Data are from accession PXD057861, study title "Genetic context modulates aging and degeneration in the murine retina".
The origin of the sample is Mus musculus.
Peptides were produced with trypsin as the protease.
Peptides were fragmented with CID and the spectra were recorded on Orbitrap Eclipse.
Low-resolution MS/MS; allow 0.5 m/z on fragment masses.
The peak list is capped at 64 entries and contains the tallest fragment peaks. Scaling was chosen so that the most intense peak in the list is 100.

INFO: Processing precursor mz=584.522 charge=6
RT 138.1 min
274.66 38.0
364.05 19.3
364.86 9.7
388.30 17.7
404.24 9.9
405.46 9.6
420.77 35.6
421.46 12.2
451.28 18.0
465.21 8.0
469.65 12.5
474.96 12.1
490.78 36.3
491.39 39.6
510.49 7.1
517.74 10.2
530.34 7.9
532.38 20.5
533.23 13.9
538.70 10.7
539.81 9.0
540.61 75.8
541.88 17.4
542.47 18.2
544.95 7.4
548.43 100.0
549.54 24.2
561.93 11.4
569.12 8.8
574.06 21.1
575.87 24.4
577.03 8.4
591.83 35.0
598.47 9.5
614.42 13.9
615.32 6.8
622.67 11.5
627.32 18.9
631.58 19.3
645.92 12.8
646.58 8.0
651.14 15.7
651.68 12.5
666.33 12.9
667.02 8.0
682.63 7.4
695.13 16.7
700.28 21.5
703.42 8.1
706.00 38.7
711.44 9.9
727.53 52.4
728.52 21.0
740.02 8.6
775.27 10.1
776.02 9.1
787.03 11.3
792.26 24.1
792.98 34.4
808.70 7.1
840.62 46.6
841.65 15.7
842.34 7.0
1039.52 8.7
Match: [TMTpro]-VPLLLPNVSALESQIEMGNIVK[TMTpro]PK[TMTpro]
Probability correct: 99%
Mods: a TMTpro tag on the N-terminus, a TMTpro tag on K22 and a TMTpro tag on K24 | Formula: C141[13C]21H276N32[15N]6O43S | Matched intensity: 40% | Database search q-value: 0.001 | Species: Mus musculus
Labelled peaks: y2^2 274.66, b1 404.24, y1 451.28, y3^2 490.78, y2-H2O 530.34, y4^2 540.61, y2 548.43, y2 isotope 549.54, b3 614.42, b3 isotope 615.32, y12^3 651.68, y7^2 682.63, b4 727.53, b4 isotope 728.52, b5 840.62, b5 isotope 841.65